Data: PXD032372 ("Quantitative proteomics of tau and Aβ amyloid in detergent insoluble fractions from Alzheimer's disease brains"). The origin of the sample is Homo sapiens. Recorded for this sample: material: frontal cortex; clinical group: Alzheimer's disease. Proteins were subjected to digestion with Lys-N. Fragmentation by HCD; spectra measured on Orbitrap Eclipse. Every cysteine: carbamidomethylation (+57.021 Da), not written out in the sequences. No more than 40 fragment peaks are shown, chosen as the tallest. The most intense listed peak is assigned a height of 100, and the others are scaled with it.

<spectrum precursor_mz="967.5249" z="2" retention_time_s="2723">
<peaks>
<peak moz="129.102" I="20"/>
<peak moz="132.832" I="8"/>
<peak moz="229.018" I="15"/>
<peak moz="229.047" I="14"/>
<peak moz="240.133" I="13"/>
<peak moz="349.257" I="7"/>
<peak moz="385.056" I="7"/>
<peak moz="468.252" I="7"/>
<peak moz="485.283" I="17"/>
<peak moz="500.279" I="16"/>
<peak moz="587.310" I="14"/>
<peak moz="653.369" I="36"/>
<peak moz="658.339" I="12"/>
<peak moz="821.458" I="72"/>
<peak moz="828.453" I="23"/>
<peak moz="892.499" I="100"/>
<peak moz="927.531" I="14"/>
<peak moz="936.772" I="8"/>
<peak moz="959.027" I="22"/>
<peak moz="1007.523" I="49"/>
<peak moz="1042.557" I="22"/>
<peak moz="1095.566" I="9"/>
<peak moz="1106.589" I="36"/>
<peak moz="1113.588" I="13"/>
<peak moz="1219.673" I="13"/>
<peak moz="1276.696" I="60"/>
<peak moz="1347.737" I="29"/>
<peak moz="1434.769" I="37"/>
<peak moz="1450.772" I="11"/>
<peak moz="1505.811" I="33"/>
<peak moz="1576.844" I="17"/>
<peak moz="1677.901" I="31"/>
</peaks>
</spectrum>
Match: KQTAASAGLVDAPAPAPAAAR
Estimated confidence: 0.99
Competing matches: none found
PTMs: none; Molecular formula: C83H140N26O27; Explained intensity: 87%; Source protein: Synapsin-2 (SYN2, Q92777); Location: 91-111; Species: Homo sapiens; Order taken from the database: K1-Q2, P13-A14, P15-A16, P17-R21
Fragment matches:
y5	485.28
y7	653.37
y9	821.46
y10	892.50
y11	1007.52
y12	1106.59
y13	1219.67
y14	1276.70
y15	1347.74
y16	1434.77
y17	1505.81
y18	1576.84
y19	1677.90
b5	500.28
b6	587.31
b9	828.45
b10	927.53
b11	1042.56
b12	1113.59
y5-NH3	468.25
b2-NH3	240.13
b12-H2O	1095.57
prec-NH3^2+	959.03